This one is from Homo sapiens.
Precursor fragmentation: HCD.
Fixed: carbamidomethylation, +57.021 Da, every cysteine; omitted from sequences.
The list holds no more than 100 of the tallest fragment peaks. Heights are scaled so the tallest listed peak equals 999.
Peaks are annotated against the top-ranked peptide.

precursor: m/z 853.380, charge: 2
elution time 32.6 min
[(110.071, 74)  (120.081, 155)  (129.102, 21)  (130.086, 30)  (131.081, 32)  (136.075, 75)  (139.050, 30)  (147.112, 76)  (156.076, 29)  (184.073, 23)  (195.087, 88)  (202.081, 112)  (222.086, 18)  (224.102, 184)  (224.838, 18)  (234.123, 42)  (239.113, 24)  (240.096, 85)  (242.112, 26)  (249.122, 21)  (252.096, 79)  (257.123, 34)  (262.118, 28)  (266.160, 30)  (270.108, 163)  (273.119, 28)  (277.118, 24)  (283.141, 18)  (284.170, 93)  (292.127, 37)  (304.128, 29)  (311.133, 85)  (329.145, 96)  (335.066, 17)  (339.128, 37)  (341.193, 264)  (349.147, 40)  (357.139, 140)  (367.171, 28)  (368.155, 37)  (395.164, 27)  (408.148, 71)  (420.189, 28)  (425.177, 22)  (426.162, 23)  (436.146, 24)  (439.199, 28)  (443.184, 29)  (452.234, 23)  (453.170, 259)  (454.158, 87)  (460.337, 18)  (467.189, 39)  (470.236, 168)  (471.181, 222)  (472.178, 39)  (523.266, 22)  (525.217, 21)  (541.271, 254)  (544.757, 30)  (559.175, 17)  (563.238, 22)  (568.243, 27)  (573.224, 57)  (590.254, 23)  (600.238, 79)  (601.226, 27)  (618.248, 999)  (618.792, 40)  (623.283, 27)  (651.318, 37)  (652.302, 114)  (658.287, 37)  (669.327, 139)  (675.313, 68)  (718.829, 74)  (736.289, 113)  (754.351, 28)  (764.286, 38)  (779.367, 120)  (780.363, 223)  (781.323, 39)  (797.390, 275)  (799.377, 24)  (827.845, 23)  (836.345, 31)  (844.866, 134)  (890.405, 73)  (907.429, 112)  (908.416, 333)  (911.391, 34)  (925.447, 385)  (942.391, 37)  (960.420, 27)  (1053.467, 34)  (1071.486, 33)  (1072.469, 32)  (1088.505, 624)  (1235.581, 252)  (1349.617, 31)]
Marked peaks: immonium H 110.071, immonium F 120.081, y(1)-18 129.102, y(1)-17 130.086, immonium Y 136.075, y(1) 147.112, int. SN-18 184.073, int. GH 195.087, int. SN 202.081, int. NF-28 234.123, a(3) 242.112, b(3)-18 252.096, int. QQ 257.123, int. NF 262.118, y(2)-18 266.160, b(3) 270.108, int. ASN 273.119, y(2) 284.170, int. YQ 292.127, a(4) 329.145, b(4)-18 339.128, y(3) 341.193, int. SNF 349.147, b(4) 357.139, int. AEGH 395.164, int. YQQ 420.189, int. NFY 425.177, int. FYQ 439.199, a(5) 443.184, b(5)-18 453.170, b(5)-17 454.158, y(4) 470.236, b(5) 471.181, y(5)-18 523.266, y(5) 541.271, y(9)^2+ 544.757, a(6) 590.254, b(6)-18 600.238, b(6)-17 601.226, b(6) 618.248, y(6)-18 651.318, y(6)-17 652.302, y(6) 669.327, y(11)^2+ 675.313, y(12)^2+ 718.829, y(13)^2+ 754.351, b(7)-17 764.286, y(7)-18 779.367, y(7)-17 780.363, y(7) 797.390, precursor-17^2+ 844.866, y(8)-18 907.429, y(8)-17 908.416, y(8) 925.447, y(9)-17 1071.486, y(9) 1088.505, y(10) 1235.581, y(11) 1349.617
Best candidate: (-17.03)-QSASNFYQQQAEGHK
Reliability: confident, 99%
Also possible: none close
PTMs: cyclisation to pyroglutamate on the N-terminus
Chemical formula: C73H104N22O26
Intensity explained: 81%
Source protein: Bridging integrator 2 (BIN2, Q9UBW5)
Residues: 45-59
Protein's organism: Homo sapiens
Residues the ladder does not order: Q1-S2